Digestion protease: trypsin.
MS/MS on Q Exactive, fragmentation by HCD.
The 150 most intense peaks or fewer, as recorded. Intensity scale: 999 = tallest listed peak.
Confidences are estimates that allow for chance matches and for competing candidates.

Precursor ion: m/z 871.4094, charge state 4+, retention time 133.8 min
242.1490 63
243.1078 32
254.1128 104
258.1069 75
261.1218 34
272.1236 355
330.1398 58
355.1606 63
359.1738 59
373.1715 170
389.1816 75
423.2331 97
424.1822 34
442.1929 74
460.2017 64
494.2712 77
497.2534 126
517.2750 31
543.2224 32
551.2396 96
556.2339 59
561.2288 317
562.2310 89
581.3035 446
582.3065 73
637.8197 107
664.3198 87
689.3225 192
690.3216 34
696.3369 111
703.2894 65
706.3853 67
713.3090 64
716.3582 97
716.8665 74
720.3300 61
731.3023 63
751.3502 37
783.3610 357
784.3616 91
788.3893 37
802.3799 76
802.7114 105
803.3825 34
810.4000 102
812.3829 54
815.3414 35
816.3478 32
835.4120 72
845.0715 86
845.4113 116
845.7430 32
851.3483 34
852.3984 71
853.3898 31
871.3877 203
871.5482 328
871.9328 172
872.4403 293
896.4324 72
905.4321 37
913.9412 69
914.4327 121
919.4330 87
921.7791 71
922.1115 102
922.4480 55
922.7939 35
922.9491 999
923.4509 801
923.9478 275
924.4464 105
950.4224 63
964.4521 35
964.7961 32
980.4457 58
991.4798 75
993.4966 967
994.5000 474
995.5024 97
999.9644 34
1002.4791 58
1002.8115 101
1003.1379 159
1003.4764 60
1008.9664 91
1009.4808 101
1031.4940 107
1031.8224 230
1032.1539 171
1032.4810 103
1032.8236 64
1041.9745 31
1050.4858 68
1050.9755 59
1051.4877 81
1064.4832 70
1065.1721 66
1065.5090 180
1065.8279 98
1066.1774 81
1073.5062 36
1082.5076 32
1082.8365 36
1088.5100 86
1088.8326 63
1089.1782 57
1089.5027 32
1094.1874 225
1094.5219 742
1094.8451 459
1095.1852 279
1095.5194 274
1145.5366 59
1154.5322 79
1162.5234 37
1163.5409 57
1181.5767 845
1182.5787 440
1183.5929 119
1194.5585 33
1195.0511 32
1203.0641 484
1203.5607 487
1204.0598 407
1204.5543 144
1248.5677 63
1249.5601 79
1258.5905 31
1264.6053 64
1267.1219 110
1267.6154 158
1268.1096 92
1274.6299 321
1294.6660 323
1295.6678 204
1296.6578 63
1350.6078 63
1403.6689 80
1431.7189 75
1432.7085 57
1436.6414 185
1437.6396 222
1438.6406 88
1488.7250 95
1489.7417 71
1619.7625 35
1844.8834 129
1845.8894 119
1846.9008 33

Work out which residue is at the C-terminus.
It is arginine (R).

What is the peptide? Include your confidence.
TTSTSNQMVKPYQGDPQMGHLSTPISDSAFTR
Probability correct: 0.99

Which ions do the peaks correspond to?
423.2331	y3
494.2712	y4
581.3035	y5
696.3369	y6
783.3610	y7
896.4324	y8
993.4966	y9
497.2534	y9^2
1181.5767	y11
1294.6660	y12
1431.7189	y13
716.3582	y13^2
1488.7250	y14
1619.7625	y15
810.4000	y15^2
1844.8834	y17
922.9491	y17^2
980.4457	y18^2
1008.9664	y19^2
1154.5322	y21^2
1203.0641	y22^2
802.3799	y22^3
1267.1219	y23^2
845.0715	y23^3
921.7791	y25^3
964.4521	y26^3
1002.4791	y27^3
1031.4940	y28^3
1065.1721	y29^3
1094.1874	y30^3
720.3300	b7
851.3483	b8
950.4224	b9
913.9412	y17-H2O^2
914.4327	y17-NH3^2
999.9644	y19-H2O^2
1064.4832	y20-NH3^2
1145.5366	y21-H2O^2
1258.5905	y23-NH3^2
272.1236	b3-H2O
373.1715	b4-H2O
460.2017	b5-H2O
703.2894	b7-NH3
243.1078	internal NQ
261.1218	internal PY
330.1398	internal SNQ
359.1738	internal QMV
389.1816	internal PYQ
517.2750	internal KPYQ
551.2396	internal PQMGH
561.2288	internal PYQGD
664.3198	internal PQMGHL
562.2310	internal PYQGD+i
582.3065	y5+i
716.8665	y13^2+i
784.3616	y7+i
802.7114	y22^3+i
845.4113	y23^3+i
845.7430	y23^3+2i
922.1115	y25^3+i
922.4480	y25^3+2i
923.4509	y17^2+i
923.9478	y17^2+2i
924.4464	y17^2+3i
994.5000	y9+i
995.5024	y9+2i
1002.8115	y27^3+i
1003.1379	y27^3+2i
1003.4764	y27^3+3i
1031.8224	y28^3+i
1032.1539	y28^3+2i
1032.4810	y28^3+3i
1065.5090	y29^3+i
1094.5219	y30^3+i
1182.5787	y11+i
1203.5607	y22^2+i
1204.0598	y22^2+2i
1204.5543	y22^2+3i
1267.6154	y23^2+i
1268.1096	y23^2+2i
1295.6678	y12+i
1845.8894	y17+i
1846.9008	y17+2i

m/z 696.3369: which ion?
What appears at m/z 696.3369 is y6, namely the last 6 residues (DSAFTR), charge 1+.